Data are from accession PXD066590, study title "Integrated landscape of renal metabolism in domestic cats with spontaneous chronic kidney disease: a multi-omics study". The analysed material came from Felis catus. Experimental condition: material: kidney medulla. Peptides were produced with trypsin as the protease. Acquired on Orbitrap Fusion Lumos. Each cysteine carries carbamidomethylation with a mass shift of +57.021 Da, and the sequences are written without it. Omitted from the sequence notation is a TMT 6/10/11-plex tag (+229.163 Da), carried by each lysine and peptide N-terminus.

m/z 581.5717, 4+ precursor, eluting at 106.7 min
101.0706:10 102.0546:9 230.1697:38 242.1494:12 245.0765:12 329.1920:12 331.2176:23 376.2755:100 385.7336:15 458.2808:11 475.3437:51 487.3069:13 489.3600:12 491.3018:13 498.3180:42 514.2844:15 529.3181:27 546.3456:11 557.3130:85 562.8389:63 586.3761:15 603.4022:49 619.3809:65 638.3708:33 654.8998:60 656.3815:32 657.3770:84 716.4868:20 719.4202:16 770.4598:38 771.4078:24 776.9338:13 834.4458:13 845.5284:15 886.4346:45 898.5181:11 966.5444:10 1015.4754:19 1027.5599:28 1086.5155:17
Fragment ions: 376.2755 (y1) | 557.3130 (b3) | 619.3809 (y6^2) | 562.8389 (y5^2) | 654.8998 (y7^2) | 886.4346 (b6) | 498.3180 (y4^2) | 230.1697 (cleaved tag) | 638.3708 (y3) | 656.3815 (b4) | 529.3181 (a3) | 771.4078 (b5) | 331.2176 (b1) | 1015.4754 (b7) | 1086.5155 (b8) | 719.4202 (y8^2) | 491.3018 (y2) | 487.3069 (int. EK) | 834.4458 (y10^2) | 776.9338 (y9^2) | 245.0765 (int. DE) | 102.0546 (imm. E)
Rank 1: TPEVDDEALEKFDK, 99%
Formula: C95[13C]12H170N19[15N]3O34
Theoretical neutral mass: 2322.2563 Da
Intensity explained: 64%
Backbone bonds with an ion: 12 of 13
Order not shown by the fragments: P2-E3
Probably co-isolated: VEAQLQELQVK/3 at m/z 581.69, with 458.2808 (b2) | 475.3437 (y2) | 603.4022 (y3) | 657.3770 (b4) | 716.4868 (y4) | 770.4598 (b5) | 845.5284 (y5) | 898.5181 (b6) | 1027.5599 (b7)